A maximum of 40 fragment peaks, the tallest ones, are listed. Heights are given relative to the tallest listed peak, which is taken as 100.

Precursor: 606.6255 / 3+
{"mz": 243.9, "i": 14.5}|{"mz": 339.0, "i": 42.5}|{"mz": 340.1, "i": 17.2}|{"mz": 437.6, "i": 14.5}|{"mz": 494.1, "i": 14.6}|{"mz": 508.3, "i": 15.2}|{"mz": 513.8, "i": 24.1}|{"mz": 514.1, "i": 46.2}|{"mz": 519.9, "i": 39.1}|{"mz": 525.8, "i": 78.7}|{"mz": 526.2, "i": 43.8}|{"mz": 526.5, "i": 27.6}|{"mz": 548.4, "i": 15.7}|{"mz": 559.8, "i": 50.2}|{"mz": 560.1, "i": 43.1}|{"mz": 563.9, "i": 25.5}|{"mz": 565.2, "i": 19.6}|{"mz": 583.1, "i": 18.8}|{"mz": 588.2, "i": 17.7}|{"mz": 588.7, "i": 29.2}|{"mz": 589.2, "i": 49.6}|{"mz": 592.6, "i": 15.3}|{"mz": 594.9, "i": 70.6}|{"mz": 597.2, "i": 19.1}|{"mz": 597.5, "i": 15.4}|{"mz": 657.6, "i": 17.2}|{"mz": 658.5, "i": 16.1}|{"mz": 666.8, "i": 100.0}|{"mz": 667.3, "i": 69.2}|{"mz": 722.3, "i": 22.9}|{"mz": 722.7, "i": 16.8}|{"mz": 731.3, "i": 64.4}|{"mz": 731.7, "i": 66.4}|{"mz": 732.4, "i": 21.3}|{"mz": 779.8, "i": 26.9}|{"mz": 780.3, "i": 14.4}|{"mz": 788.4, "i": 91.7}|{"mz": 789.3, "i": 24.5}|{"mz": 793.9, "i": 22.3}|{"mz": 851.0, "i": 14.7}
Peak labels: 437.6 = y8²⁺, 559.8 = y10²⁺, 666.8 = y12²⁺, 731.7 = y13²⁺, 788.4 = y14²⁺, 526.2 = y14³⁺, 563.9 = y15³⁺
Best hit: ELNEDVMLGAVMFGHR
Match probability: 90%
PTMs: none
Chemical formula: C78H124N22O24S2
Calculated mass: 1816.8600 Da
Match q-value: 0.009
Stretches of unproven order: D5-V6, M7-L8, G9-R16

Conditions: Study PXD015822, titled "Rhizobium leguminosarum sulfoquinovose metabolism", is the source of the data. The sample analysed here came from Rhizobium cf. leguminosarum. The enzyme used for digestion was trypsin. Tandem mass spectra were obtained on LTQ Orbitrap Elite by means of CID fragmentation. The fragment scans are low resolution (about ±0.5 m/z).